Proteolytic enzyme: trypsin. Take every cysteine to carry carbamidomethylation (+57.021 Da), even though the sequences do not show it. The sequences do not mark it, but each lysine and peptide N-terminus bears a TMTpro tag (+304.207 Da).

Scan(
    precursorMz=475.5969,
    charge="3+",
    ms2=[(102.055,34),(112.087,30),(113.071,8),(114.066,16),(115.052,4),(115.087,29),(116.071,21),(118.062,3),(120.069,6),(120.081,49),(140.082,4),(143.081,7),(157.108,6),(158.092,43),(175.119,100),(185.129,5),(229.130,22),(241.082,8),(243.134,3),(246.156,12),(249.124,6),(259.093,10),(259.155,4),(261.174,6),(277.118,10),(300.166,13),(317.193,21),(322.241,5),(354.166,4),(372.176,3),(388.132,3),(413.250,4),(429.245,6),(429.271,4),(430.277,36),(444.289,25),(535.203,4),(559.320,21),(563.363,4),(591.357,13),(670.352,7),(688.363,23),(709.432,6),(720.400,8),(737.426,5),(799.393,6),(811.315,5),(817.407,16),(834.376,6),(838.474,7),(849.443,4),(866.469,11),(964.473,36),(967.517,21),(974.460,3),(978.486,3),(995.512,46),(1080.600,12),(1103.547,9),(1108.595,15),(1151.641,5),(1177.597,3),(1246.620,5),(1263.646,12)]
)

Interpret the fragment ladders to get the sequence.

A precursor at m/z 475.5969 with charge 3+ means a neutral mass of 1423.769 Da.

Take water plus a proton (19.018) as the start and read the y series from the C-terminus:
y1 175.119: +156.101 = R
y2 246.156: +71.037 = A
y3 317.193: +71.037 = A
y4 430.277: +113.084 = L/I
y5 559.320: +129.043 = E
y6 688.363: +129.043 = E
y7 817.407: +129.044 = E
y8 964.473: +147.066 = F
MH+ minus the last y ion: 460.30 = R with the terminal +304.21

b series read N-terminus first; origin at a proton (1.007):
b? 737.426: +736.419 = a stretch of undetermined residues
b? 866.469: +129.043 = E
b? 995.512: +129.043 = E
b? 1108.595: +113.083 = L/I
Remainder from the last b ion to MH+ minus water: 298.17 = a stretch of undetermined residues

Matched to RFEEELAAR, 1423.774 Da calc. The steps do not tell L from I, so the letters chosen there are not shown by the ladders.

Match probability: 99%
Peaks accounted for: 102.055 (immonium E), 112.087 (immonium R-NH3), 115.087 (int(AA-CO)), 120.081 (immonium F), 143.081 (int(AA)), 157.108 (y1-H2O), 158.092 (y1-NH3), 175.119 (y1), 185.129 (int(LA)), 229.130 (y2-NH3), 241.082 (int(EE-H2O)), 243.134 (int(EL)), 246.156 (y2), 249.124 (int(FE-CO)), 259.093 (int(EE)), 277.118 (int(FE)), 300.166 (y3-NH3), 317.193 (y3), 354.166 (int(EEL-H2O)), 372.176 (int(EEL)), 388.132 (int(EEE)), 413.250 (y4-NH3), 430.277 (y4), 535.203 (int(FEEE)), 559.320 (y5), 591.357 (b2-NH3), 670.352 (y6-H2O), 688.363 (y6), 709.432 (a3), 720.400 (b3-NH3), 737.426 (b3), 799.393 (y7-H2O), 817.407 (y7), 838.474 (a4), 849.443 (b4-NH3), 866.469 (b4), 964.473 (y8), 967.517 (a5), 978.486 (b5-NH3), 995.512 (b5), 1080.600 (a6), 1108.595 (b6)